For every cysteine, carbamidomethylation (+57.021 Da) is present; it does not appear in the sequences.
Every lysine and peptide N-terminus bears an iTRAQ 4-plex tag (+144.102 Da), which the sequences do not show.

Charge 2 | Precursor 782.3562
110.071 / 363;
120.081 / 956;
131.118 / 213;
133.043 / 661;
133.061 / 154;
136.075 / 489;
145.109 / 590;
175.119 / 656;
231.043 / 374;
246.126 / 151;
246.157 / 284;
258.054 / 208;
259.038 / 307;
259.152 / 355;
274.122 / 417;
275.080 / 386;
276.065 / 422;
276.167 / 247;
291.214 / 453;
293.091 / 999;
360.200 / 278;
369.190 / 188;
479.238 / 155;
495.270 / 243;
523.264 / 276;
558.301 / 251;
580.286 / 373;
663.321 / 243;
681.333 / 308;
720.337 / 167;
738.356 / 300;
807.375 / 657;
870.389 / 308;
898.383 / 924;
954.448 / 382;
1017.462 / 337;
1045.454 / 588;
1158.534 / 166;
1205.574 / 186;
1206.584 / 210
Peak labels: y1 +N 133.061, y2 +C 293.091, b1 +N 259.152, b2 +T 360.200, b3 +Y 523.264, b4 +G 580.286, b5 +T 681.333, b6 +G 738.356, b7 +C 898.383, b8 +F 1045.454, b9 +L 1158.534, y2-H2O 275.080, y2-NH3 276.065, b5-H2O 663.321, b6-H2O 720.337, a3 495.270, a7 870.389, a8 1017.462, int. LC-CO 246.126, int. LC 274.122, Imm-F 120.081, Imm-C(cam) 133.043, Imm-Y 136.075, tag ion 145.109
Interpretation: NTYGTGCFLLCN (99%)
Mods: only the fixed ones; Precursor mass error: -0.1 ppm; Intensity explained: 66%; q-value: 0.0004; Peptide ends: one end was not made by the enzyme; Residues the ladder does not order: none

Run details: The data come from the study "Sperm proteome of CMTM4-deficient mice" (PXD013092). Taxon: Mus musculus. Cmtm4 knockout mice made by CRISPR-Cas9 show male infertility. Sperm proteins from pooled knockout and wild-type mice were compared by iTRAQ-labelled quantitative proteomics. Sample conditions: material: sperm; itraq mix: Cmtm4 knockout and wild type. Cleaved with trypsin. The experiment used Q Exactive as its mass spectrometer.